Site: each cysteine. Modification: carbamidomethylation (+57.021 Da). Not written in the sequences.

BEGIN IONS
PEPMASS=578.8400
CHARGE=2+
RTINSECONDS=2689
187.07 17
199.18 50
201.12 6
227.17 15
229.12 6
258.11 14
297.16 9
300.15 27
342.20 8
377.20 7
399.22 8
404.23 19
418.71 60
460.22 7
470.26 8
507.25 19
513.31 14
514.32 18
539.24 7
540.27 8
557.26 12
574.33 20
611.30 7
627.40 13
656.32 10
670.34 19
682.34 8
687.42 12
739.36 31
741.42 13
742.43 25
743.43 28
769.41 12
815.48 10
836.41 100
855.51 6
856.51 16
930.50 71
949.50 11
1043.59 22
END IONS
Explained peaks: y3 +WAK = 404.23 | y5 +GI = 574.33 | y6 +L = 687.42 | y7 +Q = 815.48 | y8 +D = 930.50 | y9 +L = 1043.59 | b2 +IL = 227.17 | b3 +D = 342.20 | b4 +Q = 470.26 | y2-NH3 = 201.12 | a2 = 199.18
Ranked matches: {"ILDQLGIWAK": "99%"}
Mass error: +0.2 ppm | Explained intensity: 31% | Bond coverage: 6 of 9 | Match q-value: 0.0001 | Species: Chaetomium thermophilum | Neutral mass: 1155.665 Da

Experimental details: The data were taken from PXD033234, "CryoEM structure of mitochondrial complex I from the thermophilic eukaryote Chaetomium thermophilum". organism=Thermochaetoides thermophila. Experimental condition: material: purified mitochondrial complex I. Digested with trypsin. Note that the data were acquired on Orbitrap Fusion Lumos with HCD fragmentation.